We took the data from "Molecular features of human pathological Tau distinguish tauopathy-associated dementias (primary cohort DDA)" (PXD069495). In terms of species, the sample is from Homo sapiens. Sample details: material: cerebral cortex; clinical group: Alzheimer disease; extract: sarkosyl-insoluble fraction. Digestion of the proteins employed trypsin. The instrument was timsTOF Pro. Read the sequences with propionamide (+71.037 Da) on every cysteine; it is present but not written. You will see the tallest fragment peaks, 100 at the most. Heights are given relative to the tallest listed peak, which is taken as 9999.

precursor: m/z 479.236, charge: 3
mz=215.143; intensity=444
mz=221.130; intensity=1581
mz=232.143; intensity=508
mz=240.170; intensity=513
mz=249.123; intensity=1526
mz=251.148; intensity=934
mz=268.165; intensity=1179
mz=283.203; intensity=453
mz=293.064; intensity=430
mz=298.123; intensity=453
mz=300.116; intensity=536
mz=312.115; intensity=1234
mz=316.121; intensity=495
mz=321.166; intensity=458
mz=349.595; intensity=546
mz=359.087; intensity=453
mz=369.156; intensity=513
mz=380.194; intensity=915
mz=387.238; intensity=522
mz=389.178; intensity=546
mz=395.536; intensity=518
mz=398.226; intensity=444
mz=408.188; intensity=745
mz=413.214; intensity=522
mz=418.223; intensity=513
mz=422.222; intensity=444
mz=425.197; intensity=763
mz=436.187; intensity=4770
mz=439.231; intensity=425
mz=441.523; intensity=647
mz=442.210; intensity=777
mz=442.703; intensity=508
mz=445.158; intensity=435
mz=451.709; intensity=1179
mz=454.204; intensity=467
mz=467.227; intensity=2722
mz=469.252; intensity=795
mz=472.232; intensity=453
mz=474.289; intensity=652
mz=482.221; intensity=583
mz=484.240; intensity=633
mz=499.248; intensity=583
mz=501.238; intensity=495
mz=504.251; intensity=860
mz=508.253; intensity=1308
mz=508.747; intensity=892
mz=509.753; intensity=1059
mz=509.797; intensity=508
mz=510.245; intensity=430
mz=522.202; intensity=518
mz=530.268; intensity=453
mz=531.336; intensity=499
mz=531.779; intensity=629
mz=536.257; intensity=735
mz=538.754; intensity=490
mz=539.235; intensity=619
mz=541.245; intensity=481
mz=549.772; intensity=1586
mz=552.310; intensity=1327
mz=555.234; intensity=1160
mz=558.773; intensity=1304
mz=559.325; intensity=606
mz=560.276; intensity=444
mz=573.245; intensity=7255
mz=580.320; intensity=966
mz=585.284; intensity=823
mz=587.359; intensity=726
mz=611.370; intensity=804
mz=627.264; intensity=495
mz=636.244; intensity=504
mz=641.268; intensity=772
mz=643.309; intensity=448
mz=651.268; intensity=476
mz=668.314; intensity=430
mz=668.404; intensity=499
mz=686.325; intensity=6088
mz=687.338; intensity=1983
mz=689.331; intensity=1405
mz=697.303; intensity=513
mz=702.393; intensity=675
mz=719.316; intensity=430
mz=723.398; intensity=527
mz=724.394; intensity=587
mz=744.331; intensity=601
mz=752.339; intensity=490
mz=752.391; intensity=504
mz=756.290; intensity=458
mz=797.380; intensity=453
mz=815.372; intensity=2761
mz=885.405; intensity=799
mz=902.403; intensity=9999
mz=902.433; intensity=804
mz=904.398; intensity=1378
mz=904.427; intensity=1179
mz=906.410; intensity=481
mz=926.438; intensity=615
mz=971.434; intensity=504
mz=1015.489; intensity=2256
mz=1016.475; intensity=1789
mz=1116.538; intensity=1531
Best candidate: TFATLSELHCDK, probability 99%
Monoisotopic mass: 1434.6813 Da | Bonds covered: 8 of 11 | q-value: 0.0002 | Neutral mass: 1434.686 Da | Peptide ends: one end was not made by the enzyme | Order not fixed by the main ion series: T1-F2, C10-K12
Peak labels: y_3 +CDK at 436.187, y_4 +H at 573.245, y_5 +L at 686.325, y_6 +E at 815.372, y_6^2+ at 408.188, y_7 +S at 902.403, y_7^2+ at 451.709, y_8 +L at 1015.489, y_8^2+ at 508.253, y_9 +T at 1116.538, y_9^2+ at 558.773, b_2 +TF at 249.123, y_4-18 at 555.234, y_5-18 at 668.314, y_7-18^2+ at 442.703, y_8-18^2+ at 499.248, y_9-18^2+ at 549.772, y_10-18^2+ at 585.284, a_2 at 221.130, int. LH at 251.148, int. HC at 312.115, int. ELH at 380.194, int. LHC at 425.197, int. SELH at 467.227